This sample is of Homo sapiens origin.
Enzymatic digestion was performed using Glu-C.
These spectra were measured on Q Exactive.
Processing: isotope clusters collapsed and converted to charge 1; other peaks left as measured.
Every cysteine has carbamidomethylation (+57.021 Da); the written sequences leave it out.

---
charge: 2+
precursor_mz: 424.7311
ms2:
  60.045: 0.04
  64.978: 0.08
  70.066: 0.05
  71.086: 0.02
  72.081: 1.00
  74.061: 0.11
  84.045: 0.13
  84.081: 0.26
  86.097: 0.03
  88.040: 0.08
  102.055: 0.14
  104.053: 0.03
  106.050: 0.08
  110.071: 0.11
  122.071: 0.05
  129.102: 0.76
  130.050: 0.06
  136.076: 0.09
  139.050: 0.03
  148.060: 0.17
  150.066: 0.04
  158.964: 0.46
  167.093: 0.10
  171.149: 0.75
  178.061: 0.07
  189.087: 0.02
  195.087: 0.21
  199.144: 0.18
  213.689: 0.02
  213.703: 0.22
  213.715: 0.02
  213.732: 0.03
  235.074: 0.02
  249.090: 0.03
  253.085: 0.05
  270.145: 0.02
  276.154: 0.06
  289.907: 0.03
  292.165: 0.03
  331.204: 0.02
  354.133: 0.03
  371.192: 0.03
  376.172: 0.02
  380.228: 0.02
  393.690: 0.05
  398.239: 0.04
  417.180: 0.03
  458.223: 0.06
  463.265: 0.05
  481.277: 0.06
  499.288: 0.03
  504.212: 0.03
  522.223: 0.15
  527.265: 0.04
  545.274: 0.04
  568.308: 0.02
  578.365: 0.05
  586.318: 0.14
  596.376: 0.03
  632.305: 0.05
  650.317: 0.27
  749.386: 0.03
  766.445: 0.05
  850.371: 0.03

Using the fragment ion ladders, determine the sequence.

Precursor m/z 424.7311 at 2+ works out to 847.448 Da neutral mass.

y series (read from the C-terminus; start 19.018, water plus a proton):
y1 106.050: +87.032 = S
y2 253.085: +147.035 = M(+15.99)
y3 354.133: +101.048 = T
y5 522.223: +168.090 = a gap (could be A + P, in either order)
y6 650.317: +128.094 = K
y7 749.386: +99.069 = V
Subtract the last y ion from the whole peptide (MH+): 99.07 = V

b ladder, starting at 1.007 for a proton, read from the N-terminus:
b2 199.144: +198.137 = maybe V + V
b ion 596.376: +397.232 = a gap (residues unknown)
Last b ion to MH+ minus water: 234.07 = a gap (could be M(+15.99) + S, in either order)

That gives VVK{168.090}TM(ox)S; these steps do not settle the rest.

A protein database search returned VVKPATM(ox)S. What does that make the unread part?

168.090 Da is PA, whose residues add up to 168.090.
Its calculated mass is 847.447 Da, and the precursor gives 847.448.

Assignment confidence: secure, 99%
Fragment assignments:
60.05 → immonium S
70.07 → immonium P
72.08 → immonium V
74.06 → immonium T
84.08 → immonium K-NH3
88.04 → y1-H2O
104.05 → immonium M
106.05 → y1
171.15 → a2
189.09 → y2-CH4SO
199.14 → b2
235.07 → y2-H2O
249.09 → int(TM(ox))
253.09 → y2
270.15 → int(PAT)
354.13 → y3
398.24 → int(KPAT)
417.18 → int(PATM(ox))
458.22 → y5-CH4SO
504.21 → y5-H2O
522.22 → y5
578.37 → b6-H2O
586.32 → y6-CH4SO
596.38 → b6
632.31 → y6-H2O
650.32 → y6
749.39 → y7